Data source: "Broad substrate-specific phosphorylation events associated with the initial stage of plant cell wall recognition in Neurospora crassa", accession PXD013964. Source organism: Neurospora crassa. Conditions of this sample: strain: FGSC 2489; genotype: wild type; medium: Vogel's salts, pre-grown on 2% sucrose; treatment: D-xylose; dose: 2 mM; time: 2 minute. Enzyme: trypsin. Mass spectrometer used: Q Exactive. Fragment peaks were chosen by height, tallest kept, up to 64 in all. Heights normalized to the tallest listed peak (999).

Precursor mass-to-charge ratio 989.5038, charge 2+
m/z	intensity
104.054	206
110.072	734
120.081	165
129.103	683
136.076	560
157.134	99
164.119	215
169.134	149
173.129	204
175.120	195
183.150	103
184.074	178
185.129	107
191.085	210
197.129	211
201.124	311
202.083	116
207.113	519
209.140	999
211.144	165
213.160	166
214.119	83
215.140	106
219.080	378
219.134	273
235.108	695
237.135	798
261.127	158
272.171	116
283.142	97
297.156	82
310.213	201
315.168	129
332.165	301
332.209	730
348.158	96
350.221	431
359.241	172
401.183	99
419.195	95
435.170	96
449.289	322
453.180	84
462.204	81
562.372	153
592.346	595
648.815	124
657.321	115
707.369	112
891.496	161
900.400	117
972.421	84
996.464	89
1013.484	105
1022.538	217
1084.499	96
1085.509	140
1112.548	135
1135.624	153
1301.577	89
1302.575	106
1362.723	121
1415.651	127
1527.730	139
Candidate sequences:
1) AYMSYGGLLMALDGPYKK (probable)
Elemental formula: C91H140N20O25S2
Explained intensity: 27%
Backbone bonds with an ion: 7 of 17
Source protein: DNA-directed RNA polymerases I, II, and III subunit RPABC3 (NCU08030, Q7SAL1)
Taxon: Neurospora crassa
Stretches of unproven order: A1-Y2, M3-S4, Y5-L8, A11-L12, G14-K18
Peak identities:
ion	m/z
M immonium	104.054
y1-H2O	129.103
Y immonium	136.076
a2	207.113
b2	235.108
b4-H2O	435.170
b4	453.180
y5	592.346
y6	707.369
y8	891.496
y9	1022.538
y10	1135.624